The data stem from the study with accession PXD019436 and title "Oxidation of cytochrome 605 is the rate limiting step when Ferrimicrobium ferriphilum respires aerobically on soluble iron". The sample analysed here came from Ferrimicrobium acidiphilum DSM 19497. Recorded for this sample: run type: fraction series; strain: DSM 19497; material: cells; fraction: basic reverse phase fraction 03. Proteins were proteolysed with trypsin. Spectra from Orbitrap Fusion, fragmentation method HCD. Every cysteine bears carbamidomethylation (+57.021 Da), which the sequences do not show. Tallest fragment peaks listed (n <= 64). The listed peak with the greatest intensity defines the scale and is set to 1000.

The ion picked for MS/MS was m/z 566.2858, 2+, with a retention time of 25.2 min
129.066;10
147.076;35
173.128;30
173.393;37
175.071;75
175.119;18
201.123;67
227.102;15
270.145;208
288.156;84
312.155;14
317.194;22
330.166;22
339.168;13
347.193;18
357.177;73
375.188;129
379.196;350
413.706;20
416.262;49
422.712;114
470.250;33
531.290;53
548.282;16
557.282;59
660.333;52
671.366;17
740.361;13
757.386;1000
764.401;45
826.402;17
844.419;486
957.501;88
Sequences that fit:
#1 SSLSPEDVAAR, 99%
PTMs: none
Molecular formula: C46H78N14O19
Calculated monoisotopic mass: 1130.5568 Da
Precursor error: +0.2 ppm
Matched intensity: 95%
Protein: 2,3,4,5-tetrahydropyridine-2,6-dicarboxylate N-succinyltransferase (dapD, A0A0D8FWR3)
Protein's organism: Ferrimicrobium acidiphilum
Precursor neutral mass: 1130.557 Da
Residues the ladder does not order: none
Interpreted peaks: 147.08 is a2; 173.13 is int(SL-CO); 175.07 is b2; 175.12 is y1; 201.12 is int(SL); 227.10 is int(PE); 270.15 is b3-H2O; 288.16 is b3; 317.19 is y3; 347.19 is a4; 357.18 is b4-H2O; 375.19 is b4; 379.20 is y7(2+); 413.71 is y8-H2O(2+); 416.26 is y4; 422.71 is y8(2+); 470.25 is y9-H2O(2+); 531.29 is y5; 557.28 is parent-H2O(2+); 660.33 is y6; 740.36 is y7-NH3; 757.39 is y7; 826.40 is y8-H2O; 844.42 is y8; 957.50 is y9